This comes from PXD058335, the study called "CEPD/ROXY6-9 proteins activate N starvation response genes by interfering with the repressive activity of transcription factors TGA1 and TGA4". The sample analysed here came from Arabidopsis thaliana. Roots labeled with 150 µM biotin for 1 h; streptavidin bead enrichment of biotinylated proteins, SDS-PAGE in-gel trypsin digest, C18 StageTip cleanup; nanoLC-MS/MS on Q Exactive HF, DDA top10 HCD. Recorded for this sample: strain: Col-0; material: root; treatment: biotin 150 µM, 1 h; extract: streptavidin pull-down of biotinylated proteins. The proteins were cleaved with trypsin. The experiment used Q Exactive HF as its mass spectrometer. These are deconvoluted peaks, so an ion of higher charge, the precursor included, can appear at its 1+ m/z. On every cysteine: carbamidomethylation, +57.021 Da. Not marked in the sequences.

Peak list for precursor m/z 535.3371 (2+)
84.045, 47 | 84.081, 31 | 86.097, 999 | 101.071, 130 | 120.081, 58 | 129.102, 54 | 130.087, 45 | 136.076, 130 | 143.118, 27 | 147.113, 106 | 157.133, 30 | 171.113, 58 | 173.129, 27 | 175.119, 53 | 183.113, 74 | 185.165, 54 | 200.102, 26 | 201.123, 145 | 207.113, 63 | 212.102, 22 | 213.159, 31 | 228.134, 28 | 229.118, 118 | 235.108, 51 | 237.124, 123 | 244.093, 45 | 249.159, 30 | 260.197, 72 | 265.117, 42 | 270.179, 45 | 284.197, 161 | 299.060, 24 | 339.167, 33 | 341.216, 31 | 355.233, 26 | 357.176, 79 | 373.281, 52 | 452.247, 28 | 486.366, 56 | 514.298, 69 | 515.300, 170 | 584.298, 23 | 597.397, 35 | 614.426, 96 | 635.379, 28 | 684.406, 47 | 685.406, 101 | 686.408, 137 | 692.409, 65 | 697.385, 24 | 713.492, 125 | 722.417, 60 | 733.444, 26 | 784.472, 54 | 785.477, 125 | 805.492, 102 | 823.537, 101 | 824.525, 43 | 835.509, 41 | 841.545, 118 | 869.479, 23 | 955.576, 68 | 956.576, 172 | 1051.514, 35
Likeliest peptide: LDQVQLLLK
Probability: 99%
Mods: none
Formula: C49H88N12O14
Calculated monoisotopic mass: 1068.6543 Da
Precursor mass error: +5.0 ppm
Matched intensity: 53%
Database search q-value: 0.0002
Observed mass: 1068.660 Da
Order taken from the database: none
Ions assigned:
imm(Q-NH3) 84.045
imm(K-NH3) 84.081
imm(L/I) 86.097
imm(Q) 101.071
y1-H2O+ 129.102
y1-NH3+ 130.087
y1+ 147.113
a2+ 201.123
internal QV 228.134
b2+ 229.118
internal DQ 244.093
y2+ 260.197
b3-H2O+ 339.167
internal VQL 341.216
internal QLL 355.233
b3+ 357.176
y3+ 373.281
y4+ 486.366
b5+ 584.298
y5-NH3+ 597.397
y5+ 614.426
b6+ 697.385
y6+ 713.492
y7-NH3+ 824.525
y7+ 841.545
y8+ 956.576